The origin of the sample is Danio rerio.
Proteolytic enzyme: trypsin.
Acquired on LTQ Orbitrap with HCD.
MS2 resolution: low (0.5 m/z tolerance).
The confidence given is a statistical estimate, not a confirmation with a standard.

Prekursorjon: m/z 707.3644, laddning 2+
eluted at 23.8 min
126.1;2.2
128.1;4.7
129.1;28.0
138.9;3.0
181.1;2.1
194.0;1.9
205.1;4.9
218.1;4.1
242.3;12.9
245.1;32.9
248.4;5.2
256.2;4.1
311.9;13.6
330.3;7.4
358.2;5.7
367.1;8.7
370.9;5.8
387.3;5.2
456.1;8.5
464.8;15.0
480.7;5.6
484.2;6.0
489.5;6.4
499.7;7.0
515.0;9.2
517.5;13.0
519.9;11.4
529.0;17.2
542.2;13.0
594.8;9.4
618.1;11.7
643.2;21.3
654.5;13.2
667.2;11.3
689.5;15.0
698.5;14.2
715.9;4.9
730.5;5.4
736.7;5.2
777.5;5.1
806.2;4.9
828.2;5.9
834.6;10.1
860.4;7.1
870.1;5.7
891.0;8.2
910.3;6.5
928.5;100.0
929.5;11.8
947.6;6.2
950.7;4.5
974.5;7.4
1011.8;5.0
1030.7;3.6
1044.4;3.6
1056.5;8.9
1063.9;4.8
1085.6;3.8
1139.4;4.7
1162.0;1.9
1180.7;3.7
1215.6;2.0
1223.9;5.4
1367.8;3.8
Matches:
  DEIKPAAAPDTASK	99%
Modified residues: none
Formula: C60H100N16O23
Mass error: -0.3 ppm
Matched intensity: 50%
Backbone bonds with an ion: 7 of 13
Source protein: procollagen-proline 3-dioxygenase (p3h1, A0A0R4I9E8)
Location: 445-458
Observed mass: 1412.714 Da
Residues the ladder does not order: D1-E2, P5-A6, P9-A12, S13-K14
Explained peaks:
* 129.1 = y1-18
* 245.1 = b2
* 330.3 = a3
* 358.2 = b3
* 464.8 = y10^2
* 519.9 = y11-18^2
* 529.0 = y11^2
* 618.1 = y6
* 654.5 = b6
* 689.5 = y7
* 698.5 = parent-18^2
* 910.3 = y10-18
* 928.5 = y10
* 929.5 = y10 iso1
* 1056.5 = y11
* 1180.7 = b12